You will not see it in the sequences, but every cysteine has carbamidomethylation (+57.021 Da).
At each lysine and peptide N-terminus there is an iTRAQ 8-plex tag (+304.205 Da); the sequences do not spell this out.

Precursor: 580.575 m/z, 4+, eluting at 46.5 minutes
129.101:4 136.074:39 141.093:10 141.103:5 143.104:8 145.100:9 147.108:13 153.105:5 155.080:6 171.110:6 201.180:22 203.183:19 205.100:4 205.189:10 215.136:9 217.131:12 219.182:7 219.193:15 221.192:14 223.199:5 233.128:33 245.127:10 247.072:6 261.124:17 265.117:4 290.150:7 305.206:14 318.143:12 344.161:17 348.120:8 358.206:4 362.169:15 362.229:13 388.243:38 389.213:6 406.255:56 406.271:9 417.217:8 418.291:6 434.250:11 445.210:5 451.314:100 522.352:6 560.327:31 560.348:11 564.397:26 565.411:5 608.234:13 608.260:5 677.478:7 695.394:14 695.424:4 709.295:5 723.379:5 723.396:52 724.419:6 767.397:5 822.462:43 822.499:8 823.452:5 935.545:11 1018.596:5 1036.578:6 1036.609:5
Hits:
  EFADSLGVPFLETSAK (confidence 45%)
Neutral mass: 2318.271 Da
Assignments: 406.26 is a1 | 434.25 is b1 | 451.31 is y1 | 522.35 is y2 | 724.42 is y11-18^2+ | 767.40 is b4 | 822.46 is y5-17 | 935.55 is y6-17

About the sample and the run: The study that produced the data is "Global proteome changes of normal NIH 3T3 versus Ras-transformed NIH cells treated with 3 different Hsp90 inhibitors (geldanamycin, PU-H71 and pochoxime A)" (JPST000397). This one is from Mus musculus. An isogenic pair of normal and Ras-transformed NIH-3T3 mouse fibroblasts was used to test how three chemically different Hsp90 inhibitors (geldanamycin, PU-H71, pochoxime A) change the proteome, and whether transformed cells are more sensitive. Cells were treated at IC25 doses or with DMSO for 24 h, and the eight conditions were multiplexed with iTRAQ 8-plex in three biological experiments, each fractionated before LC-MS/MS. Conditions of this sample: material: cultured fibroblast cells; time: 24 h treatment; medium: DMEM with 10% fetal bovine serum; mixed in run: normal NIH-3T3 and Ras-transformed NIH-3T3 cells treated with vehicle (DMSO), geldanamycin, PU-H71 or pochoxime A. The peptides result from digestion with trypsin. The mass spectrometer was TripleTOF 5600.